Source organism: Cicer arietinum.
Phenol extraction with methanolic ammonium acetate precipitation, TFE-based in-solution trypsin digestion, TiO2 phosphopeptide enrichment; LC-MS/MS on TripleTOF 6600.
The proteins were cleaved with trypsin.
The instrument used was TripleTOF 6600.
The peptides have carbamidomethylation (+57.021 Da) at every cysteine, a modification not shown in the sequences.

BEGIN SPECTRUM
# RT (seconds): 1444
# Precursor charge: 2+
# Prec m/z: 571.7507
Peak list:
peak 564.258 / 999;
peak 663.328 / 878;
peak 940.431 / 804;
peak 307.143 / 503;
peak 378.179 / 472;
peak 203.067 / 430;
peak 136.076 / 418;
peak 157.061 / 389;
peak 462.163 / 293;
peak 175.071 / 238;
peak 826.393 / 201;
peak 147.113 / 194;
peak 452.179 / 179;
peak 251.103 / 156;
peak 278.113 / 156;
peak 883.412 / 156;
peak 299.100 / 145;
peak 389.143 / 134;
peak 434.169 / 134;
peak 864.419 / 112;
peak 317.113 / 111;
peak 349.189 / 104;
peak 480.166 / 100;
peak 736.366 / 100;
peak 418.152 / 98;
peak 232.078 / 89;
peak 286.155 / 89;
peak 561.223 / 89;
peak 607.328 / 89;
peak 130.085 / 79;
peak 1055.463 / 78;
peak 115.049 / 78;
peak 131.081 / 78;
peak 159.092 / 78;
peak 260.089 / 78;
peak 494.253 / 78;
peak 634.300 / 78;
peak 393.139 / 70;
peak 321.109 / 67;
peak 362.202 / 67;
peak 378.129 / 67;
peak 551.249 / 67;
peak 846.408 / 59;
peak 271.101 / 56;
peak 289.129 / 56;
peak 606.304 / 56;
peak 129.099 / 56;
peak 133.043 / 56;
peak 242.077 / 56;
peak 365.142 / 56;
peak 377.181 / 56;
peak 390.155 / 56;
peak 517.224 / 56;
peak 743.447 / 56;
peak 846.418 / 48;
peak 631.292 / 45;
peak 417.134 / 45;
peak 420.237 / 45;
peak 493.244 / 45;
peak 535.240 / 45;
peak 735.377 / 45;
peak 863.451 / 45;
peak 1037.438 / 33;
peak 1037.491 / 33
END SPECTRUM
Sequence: SDGGYVWACK
How sure: confident, 99%
Competing matches: none close
Mods: only the fixed ones; Calculated monoisotopic mass: 1141.4862 Da; Mass error: +0.5 ppm; Explained intensity: 73%; Backbone bonds with an ion: 9 of 9; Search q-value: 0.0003; Neutral mass: 1141.487 Da; Residues the ladder does not order: none
Assignments:
- 564.258: y4+
- 663.328: y5+
- 940.431: y8+
- 307.143: y2+
- 378.179: y3+
- 203.067: b2+
- 136.076: Y immonium
- 462.163: b5-H2O+
- 175.071: a2+
- 826.393: y6+
- 147.113: y1+
- 452.179: a5+
- 278.113: internal-GGY
- 883.412: y7+
- 299.100: b4-H2O+
- 317.113: b4+
- 480.166: b5+
- 418.152: internal-WAC
- 286.155: internal-VW
- 561.223: b6-H2O+
- 130.085: y1-NH3+
- 1055.463: y9+
- 115.049: internal-GG
- 159.092: W immonium
- 260.089: b3+
- 393.139: internal-DGGY
- 133.043: C(cam) immonium
- 242.077: b3-H2O+
- 377.181: internal-GGYV
- 517.224: internal-VWAC
- 1037.438: y9-H2O+